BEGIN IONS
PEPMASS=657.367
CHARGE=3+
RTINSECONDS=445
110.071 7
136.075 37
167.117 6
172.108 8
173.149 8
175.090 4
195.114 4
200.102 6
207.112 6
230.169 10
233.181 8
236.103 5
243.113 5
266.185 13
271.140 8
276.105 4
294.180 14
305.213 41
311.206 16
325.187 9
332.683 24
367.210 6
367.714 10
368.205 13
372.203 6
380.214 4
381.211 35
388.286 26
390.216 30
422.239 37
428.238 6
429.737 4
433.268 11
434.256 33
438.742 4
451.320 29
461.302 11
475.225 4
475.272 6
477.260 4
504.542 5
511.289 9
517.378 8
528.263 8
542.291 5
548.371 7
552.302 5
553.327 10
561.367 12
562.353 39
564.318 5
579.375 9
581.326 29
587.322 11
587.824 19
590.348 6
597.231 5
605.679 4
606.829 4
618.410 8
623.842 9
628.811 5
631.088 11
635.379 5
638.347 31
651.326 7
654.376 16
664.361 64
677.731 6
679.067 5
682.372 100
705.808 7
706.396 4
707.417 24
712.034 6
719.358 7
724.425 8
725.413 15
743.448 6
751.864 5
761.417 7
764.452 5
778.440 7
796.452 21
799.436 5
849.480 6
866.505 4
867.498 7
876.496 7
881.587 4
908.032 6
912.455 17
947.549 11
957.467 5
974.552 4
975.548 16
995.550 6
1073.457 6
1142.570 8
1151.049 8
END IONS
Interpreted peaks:
immonium Y	136.075
int QAA	271.140
int PPV	294.180
tag ion	305.213
int PVQ	325.187
y(4)-NH3++	390.216
int PPVQ	422.239
b(1)	434.256
y(1)	451.320
a(2)	553.327
y(2)	562.353
int PPVQAA	564.318
b(2)	581.326
y(8)-NH3++	587.824
a(3)	654.376
b(3)-H2O	664.361
b(3)	682.372
y(3)	725.413
b(4)-H2O	761.417
y(4)-H2O	778.440
y(4)	796.452
y(5)	867.498
a(6)	947.549
b(6)	975.548
y(6)	995.550
Sequences that fit:
- [TMTpro]-EFTPPVQAAYQ[Ammonia-loss]K[TMTpro] (toss-up, 50%)
- another sequence or form (toss-up, 50%)
Precursor neutral mass: 1969.079 Da

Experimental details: The biological material was derived from Homo sapiens. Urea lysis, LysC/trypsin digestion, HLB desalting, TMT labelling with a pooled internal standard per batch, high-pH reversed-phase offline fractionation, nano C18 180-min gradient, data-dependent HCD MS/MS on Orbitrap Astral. Experimental condition: run type: fraction series; material: spinal cord tissue; extract: high-pH reversed-phase peptide fraction; fraction: 06. Proteins were subjected to digestion with trypsin. Fragmentation was carried out by HCD, with Orbitrap Astral as the instrument.